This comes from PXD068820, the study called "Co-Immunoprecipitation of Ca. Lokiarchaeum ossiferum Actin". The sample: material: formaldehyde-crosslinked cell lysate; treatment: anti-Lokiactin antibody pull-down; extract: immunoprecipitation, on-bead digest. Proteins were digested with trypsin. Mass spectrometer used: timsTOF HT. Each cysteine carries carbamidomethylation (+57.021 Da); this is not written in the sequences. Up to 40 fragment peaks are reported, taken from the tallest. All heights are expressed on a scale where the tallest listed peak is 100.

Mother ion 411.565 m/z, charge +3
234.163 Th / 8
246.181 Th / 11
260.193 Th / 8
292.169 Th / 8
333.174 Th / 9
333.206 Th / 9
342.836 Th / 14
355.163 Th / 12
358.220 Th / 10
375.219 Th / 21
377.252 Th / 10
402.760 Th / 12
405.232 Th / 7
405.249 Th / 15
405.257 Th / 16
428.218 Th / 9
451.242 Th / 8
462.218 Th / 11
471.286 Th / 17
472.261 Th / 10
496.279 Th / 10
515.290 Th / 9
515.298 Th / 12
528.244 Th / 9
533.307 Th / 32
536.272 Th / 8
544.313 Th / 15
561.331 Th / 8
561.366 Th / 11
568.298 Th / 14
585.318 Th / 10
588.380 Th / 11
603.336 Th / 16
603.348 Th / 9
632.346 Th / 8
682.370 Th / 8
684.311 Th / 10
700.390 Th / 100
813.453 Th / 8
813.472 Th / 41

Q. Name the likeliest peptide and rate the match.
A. GAYKLPEVEVK (0.99)

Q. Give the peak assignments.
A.
| m/z | ion |
|---|---|
| 246.18 | y2 |
| 375.22 | y3 |
| 405.25 | int(YKL) |
| 471.29 | y8++ |
| 515.30 | b5-H2O |
| 533.31 | b5 |
| 585.32 | y5-H2O |
| 603.34 | y5 |
| 682.37 | y6-H2O |
| 700.39 | y6 |
| 813.47 | y7 |

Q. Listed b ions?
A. b5.

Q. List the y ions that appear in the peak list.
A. y2, y3, y5, y6, y7 and y8.

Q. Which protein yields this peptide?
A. Glutamyl-tRNA(Gln) amidotransferase subunit D (gatD, A0ABY6HUC2), residues 86 to 96.

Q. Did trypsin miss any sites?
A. 1 (after K4).